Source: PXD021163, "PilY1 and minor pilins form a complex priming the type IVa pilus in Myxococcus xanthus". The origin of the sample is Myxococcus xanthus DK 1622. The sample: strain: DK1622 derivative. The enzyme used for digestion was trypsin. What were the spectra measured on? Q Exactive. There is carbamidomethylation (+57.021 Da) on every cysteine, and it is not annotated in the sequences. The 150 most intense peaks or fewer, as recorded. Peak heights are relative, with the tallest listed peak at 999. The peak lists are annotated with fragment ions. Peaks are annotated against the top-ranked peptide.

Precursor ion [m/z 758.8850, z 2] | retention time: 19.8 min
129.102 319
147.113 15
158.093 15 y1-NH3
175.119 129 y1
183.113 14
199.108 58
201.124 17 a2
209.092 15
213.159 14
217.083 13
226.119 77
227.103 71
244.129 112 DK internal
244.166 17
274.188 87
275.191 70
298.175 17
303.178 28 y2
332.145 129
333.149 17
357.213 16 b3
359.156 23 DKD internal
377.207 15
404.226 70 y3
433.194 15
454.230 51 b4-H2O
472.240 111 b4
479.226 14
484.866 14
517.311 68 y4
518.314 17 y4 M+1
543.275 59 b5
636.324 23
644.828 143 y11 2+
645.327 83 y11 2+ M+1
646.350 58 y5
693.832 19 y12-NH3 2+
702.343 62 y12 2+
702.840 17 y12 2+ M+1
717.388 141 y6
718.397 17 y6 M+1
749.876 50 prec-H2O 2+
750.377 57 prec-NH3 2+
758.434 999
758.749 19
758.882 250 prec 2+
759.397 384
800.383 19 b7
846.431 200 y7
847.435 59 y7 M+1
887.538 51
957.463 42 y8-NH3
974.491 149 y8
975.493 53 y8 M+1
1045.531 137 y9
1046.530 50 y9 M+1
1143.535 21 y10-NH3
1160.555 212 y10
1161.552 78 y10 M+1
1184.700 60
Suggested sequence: LDKDAQEAELTQR, probability 99%
PTMs: none
Chemical formula: C62H105N19O25
Monoisotopic mass: 1515.7529 Da
Share of listed intensity explained: 51%
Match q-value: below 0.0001
Species: Myxococcus xanthus
Stretches of unproven order: none